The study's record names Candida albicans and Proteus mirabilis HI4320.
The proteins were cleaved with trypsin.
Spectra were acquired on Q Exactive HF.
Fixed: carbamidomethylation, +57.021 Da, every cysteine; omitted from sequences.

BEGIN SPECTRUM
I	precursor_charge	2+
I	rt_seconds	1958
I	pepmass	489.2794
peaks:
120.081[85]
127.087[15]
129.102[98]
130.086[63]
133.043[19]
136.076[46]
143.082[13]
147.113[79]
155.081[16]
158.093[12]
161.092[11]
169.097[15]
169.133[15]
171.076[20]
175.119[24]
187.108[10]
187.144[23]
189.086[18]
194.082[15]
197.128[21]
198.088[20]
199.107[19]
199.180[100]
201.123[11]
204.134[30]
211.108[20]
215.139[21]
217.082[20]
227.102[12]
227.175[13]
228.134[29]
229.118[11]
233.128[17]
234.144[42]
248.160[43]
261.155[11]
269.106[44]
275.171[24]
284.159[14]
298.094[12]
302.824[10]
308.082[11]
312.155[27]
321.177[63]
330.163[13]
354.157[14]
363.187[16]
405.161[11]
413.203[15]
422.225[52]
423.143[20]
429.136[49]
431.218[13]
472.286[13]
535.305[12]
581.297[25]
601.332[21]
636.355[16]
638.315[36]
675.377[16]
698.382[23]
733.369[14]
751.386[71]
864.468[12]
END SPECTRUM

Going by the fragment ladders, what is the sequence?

Neutral mass 976.544 Da (precursor m/z 489.2794, 2+).

y series, read from the C-terminus, starting from water plus a proton (19.018):
y1 147.113: +128.095 = K
y2 234.144: +87.031 = S
y3 321.177: +87.033 = S
y4 422.225: +101.048 = T
y5 535.305: +113.080 = L/I
y6 636.355: +101.050 = T
y7 751.386: +115.031 = D
y8 864.468: +113.082 = L/I
How far from the last y ion to MH+? 113.08 = L/I

The assignment is LLDTITSSK, and calculation gives its mass as 976.544 Da. The ladders do not distinguish L from I.

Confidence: 99%
Fragment annotation: 129.10 -> y1-H2O; 130.09 -> y1-NH3; 147.11 -> y1; 199.18 -> a2; 227.18 -> b2; 234.14 -> y2; 312.16 -> internal LDT-H2O; 321.18 -> y3; 330.16 -> internal LDT; 422.23 -> y4; 535.31 -> y5; 636.36 -> y6; 733.37 -> y7-H2O; 751.39 -> y7; 864.47 -> y8